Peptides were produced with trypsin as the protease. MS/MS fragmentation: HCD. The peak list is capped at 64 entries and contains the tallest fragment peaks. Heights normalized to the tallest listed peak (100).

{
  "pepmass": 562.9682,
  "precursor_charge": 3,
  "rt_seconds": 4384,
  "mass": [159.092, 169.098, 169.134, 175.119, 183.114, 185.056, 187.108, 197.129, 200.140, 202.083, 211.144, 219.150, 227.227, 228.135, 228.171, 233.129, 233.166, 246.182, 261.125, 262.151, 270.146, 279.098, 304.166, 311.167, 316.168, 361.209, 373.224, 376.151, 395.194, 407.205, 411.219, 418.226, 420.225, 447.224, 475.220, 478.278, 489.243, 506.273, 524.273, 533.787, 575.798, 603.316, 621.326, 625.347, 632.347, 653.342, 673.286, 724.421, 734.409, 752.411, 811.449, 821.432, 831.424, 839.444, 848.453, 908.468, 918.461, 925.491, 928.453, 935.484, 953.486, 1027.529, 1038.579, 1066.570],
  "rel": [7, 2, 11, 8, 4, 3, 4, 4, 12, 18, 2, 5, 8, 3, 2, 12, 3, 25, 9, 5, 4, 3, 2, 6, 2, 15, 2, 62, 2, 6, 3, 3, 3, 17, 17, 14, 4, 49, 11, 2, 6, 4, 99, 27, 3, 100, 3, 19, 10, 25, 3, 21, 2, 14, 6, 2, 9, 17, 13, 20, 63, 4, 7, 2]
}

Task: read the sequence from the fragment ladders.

From precursor m/z 562.9682 and charge 3+, the neutral mass comes to 1685.883 Da.

The y-ion series, read from the C-terminus, with a start of 19.018 (water plus a proton):
y2 246.182: +227.164 = a mass that would fit K + V
y3 361.209: +115.027 = D
y4 524.273: +163.064 = Y
y5 621.326: +97.053 = P
y6 734.409: +113.083 = L/I
y7 848.453: +114.044 = N
y8 935.484: +87.031 = S
Last y -> MH+ (whole peptide): 751.41 = a gap of unknown composition

b series from the N-terminal end, starting value H+ (1.007):
b ion 407.205: +406.198 = a gap of unknown composition
b ion 506.273: +99.068 = V
b ion 653.342: +147.069 = F
b ion 752.411: +99.069 = V
b ion 839.444: +87.033 = S
b ion 953.486: +114.042 = N
b ion 1066.570: +113.084 = L/I

Partial sequence: [406.198]VFVSNLPYD[227.164]. Read L as L or I.

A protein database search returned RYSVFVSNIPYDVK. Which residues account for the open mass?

The gap of 406.198 is RYS, calculated 406.196.
The gap of 227.164 is VK, calculated 227.163.
Peptide mass: 1685.878 Da (calculated).

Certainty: 99%
Peak labels: y2 +VK (246.182), y3 +D (361.209), y4 +Y (524.273), y5 +P (621.326), y5^2 (311.167), y6 +I (734.409), y7 +N (848.453), y8 +S (935.484), b3 +RYS (407.205), b4 +V (506.273), b5 +F (653.342), b6 +V (752.411), b7 +S (839.444), b7^2 (420.225), b8 +N (953.486), b9 +I (1066.570), b9^2 (533.787), y2-H2O (228.171), y5-H2O (603.316), y7-NH3 (831.424), y8-NH3 (918.461), b4-NH3 (489.243), b7-H2O (821.432), b7-H2O^2 (411.219), a4 (478.278), a5 (625.347), a6 (724.421), a7 (811.449), a8 (925.491), a9 (1038.579), SV-H2O internal (169.098), SV internal (187.108), NI-CO internal (200.140), SN internal (202.083), IP internal (211.144), NI internal (228.135), PY-CO internal (233.129), PY internal (261.125), YD internal (279.098), PYD internal (376.151), PYDV internal (475.220)